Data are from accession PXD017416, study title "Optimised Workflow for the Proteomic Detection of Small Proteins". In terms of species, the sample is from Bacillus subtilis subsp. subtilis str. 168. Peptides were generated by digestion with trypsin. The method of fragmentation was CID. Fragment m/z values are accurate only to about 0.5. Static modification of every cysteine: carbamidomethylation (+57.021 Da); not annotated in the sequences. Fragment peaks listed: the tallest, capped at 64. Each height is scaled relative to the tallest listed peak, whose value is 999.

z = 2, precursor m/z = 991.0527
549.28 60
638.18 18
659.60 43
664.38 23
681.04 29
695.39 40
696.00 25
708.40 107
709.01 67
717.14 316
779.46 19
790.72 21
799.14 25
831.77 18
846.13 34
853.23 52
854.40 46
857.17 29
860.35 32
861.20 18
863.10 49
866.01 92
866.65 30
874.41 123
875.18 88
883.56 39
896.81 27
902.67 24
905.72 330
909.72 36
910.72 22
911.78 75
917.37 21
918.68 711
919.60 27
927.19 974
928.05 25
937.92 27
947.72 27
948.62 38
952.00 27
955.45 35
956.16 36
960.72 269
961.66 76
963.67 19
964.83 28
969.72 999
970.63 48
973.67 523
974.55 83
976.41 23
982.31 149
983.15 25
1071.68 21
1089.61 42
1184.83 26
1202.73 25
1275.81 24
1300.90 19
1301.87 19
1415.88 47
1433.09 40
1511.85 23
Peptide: [Carbamyl]-VNPVGLRIGVIRDWESK
ID confidence: 40%
Close rivals: none close
Precursor neutral mass: 1980.091 Da
Assignments: 549.28 is y4 | 664.38 is y5 | 708.40 is b13-NH3^2 or b13-H2O^2 | 717.14 is b13^2 | 779.46 is b7 | 863.10 is y15^2 | 874.41 is b8-H2O or b15^2 | 982.31 is precursor-H2O^2 | 1071.68 is y9-H2O | 1089.61 is y9 | 1202.73 is y10 | 1415.88 is b13-NH3 | 1511.85 is y13-NH3